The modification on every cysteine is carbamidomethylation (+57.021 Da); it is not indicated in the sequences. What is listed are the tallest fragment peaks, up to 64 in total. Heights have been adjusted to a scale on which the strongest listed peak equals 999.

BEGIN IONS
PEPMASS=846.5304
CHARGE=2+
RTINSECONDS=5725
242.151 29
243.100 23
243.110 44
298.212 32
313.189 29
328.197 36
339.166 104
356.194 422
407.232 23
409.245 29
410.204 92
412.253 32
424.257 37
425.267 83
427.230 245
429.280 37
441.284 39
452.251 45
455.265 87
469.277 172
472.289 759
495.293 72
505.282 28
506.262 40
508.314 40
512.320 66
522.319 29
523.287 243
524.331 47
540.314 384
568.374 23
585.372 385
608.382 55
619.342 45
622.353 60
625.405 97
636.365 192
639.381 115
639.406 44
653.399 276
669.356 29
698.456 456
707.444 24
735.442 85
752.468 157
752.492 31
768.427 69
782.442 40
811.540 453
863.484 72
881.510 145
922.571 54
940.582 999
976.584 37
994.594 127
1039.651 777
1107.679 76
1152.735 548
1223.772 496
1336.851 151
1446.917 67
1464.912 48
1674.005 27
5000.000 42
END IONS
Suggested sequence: INQLALVEIIIPISR (99%)
Modified residues: none | Calculated monoisotopic mass: 1691.0345 Da | Backbone bonds with an ion: 10 of 14 | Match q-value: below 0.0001 | Precursor neutral mass: 1691.046 Da
Labelled peaks: 472.289 -> y4 | 585.372 -> y5 | 698.456 -> y6 | 811.540 -> y7 | 940.582 -> y8 | 1039.651 -> y9 | 1152.735 -> y10 | 1223.772 -> y11 | 1336.851 -> y12 | 1464.912 -> y13 | 356.194 -> b3 | 469.277 -> b4 | 540.314 -> b5 | 653.399 -> b6 | 752.468 -> b7 | 881.510 -> b8 | 994.594 -> b9 | 1107.679 -> b10 | 455.265 -> y4-NH3 | 922.571 -> y8-H2O | 1446.917 -> y13-H2O | 339.166 -> b3-NH3 | 452.251 -> b4-NH3 | 523.287 -> b5-NH3 | 636.365 -> b6-NH3 | 735.442 -> b7-NH3 | 976.584 -> b9-H2O | 328.197 -> a3 | 441.284 -> a4 | 512.320 -> a5 | 625.405 -> a6 | 242.151 -> int. QL | 243.110 -> int. NQ | 298.212 -> int. LAL | 313.189 -> int. QLA | 427.230 -> int. NQLA

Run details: Species of origin: Adineta vaga. The digestion used trypsin. Acquired on timsTOF Pro.